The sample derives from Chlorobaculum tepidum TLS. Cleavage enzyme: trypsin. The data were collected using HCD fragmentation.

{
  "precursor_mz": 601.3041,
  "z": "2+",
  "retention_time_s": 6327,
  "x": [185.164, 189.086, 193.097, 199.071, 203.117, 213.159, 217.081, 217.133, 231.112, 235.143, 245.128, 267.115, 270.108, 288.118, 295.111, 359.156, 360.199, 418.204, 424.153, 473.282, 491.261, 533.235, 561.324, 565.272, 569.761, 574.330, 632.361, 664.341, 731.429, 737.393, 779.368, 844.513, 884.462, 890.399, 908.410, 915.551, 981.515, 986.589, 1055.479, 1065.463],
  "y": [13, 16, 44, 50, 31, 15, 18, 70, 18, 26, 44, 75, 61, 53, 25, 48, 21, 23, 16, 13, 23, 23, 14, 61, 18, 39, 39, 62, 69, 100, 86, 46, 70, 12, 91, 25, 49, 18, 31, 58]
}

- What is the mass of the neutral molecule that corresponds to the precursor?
  1200.594 Da [(m/z − 1.00728) × 2].

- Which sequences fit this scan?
  GYPFYTIGQR (99%)

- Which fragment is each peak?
  737.393 -> y6, 884.462 -> y7, 981.515 -> y8, 193.097 -> a2, 574.330 -> y5, 491.261 -> y8²⁺, 360.199 -> y3, 473.282 -> y4
Probable second peptide in the scan: DTAAIVATELAK (2+, m/z 601.84): 217.081 -> b2, 288.118 -> b3, 359.156 -> b4, 561.324 -> y5, 632.361 -> y6, 731.429 -> y7, 844.513 -> y8, 915.551 -> y9, 986.589 -> y10